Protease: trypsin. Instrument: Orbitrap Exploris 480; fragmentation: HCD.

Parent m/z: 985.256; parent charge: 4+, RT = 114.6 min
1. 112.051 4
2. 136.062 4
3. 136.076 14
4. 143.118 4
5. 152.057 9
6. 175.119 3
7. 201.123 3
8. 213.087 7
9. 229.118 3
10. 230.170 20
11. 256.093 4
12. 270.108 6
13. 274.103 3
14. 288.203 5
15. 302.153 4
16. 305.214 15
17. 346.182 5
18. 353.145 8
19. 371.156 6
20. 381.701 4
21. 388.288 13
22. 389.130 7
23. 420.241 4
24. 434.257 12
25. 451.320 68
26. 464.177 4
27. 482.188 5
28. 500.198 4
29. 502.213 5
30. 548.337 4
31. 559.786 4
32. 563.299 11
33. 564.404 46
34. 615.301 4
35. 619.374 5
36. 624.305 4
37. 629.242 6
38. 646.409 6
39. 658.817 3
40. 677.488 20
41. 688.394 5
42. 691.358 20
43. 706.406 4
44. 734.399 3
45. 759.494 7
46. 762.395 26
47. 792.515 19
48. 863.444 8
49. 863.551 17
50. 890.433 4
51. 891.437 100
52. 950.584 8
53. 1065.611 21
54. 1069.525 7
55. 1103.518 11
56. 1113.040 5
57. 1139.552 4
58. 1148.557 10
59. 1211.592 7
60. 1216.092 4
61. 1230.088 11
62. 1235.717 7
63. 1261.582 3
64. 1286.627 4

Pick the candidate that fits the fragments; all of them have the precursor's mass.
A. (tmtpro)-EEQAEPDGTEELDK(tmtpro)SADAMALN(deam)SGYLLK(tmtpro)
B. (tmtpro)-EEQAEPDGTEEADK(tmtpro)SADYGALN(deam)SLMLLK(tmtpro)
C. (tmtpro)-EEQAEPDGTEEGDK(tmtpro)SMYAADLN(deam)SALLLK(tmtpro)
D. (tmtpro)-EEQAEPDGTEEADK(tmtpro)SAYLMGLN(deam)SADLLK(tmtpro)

Final answer: D, (tmtpro)-EEQAEPDGTEEADK(tmtpro)SAYLMGLN(deam)SADLLK(tmtpro).

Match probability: 0.99
Marked peaks:
891.437  b5
451.320  y1
564.404  y2
762.395  b4
1065.611  y7
677.488  y3
691.358  b3
792.515  y4
863.551  y5
305.214  intact tag
136.076  immonium Y
434.257  b1
563.299  b2
1103.518  b7
1230.088  b17++
1148.557  b16++
863.444  a5
950.584  y6
1235.717  y9
213.087  int(PD)
389.130  int(N(deam)SAD)
1069.525  b14++
270.108  int(PDG)
629.242  int(PDGTEE)
371.156  int(PDGT)
1113.040  b15++
619.374  int(ADK(tmtpro))
1286.627  b18++
256.093  int(DGT-H2O)
706.406  int(ADK(tmtpro)S)
500.198  int(PDGTE)
548.337  int(DK(tmtpro))
302.153  int(LMG)
1139.552  b16-H2O++
734.399  a4
274.103  int(DGT)
1261.582  b9
201.123  int(LN(deam)-CO)
229.118  int(LN(deam))